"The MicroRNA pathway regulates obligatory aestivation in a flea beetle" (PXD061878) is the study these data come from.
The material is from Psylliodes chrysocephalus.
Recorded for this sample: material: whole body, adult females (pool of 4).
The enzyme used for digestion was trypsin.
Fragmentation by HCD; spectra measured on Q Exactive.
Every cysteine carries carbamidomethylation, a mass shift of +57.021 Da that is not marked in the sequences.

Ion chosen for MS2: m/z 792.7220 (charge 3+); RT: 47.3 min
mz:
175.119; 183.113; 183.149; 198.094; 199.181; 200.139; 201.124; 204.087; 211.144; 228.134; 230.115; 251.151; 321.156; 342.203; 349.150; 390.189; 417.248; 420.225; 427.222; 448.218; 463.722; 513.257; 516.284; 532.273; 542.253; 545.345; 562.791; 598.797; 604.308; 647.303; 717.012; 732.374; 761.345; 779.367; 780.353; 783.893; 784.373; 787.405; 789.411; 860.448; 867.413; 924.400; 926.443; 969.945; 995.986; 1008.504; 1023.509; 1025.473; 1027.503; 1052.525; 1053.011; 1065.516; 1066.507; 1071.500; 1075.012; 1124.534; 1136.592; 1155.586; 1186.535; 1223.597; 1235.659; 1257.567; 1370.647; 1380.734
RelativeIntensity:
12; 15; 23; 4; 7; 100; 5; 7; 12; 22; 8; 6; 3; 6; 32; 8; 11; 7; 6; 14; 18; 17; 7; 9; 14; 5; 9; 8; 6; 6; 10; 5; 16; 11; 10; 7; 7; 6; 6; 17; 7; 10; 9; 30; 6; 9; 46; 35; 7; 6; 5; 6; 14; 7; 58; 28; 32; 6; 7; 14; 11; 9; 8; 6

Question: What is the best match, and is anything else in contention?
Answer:
- NLPITDTNHFVVTYNDDGNVK - 99%

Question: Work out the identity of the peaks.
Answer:
183.113  int(VT-H2O)
183.149  int(LP-CO)
200.139  a2
201.124  int(VT)
211.144  int(LP)
228.134  b2
417.248  y4
427.222  int(PITD)
532.273  y5
647.303  y6
717.012  y19+++
761.345  y7
924.400  y8
969.945  y17++
1025.473  y9
1066.507  y19-NH3++
1075.012  y19++
1124.534  y10
1223.597  y11
1370.647  y12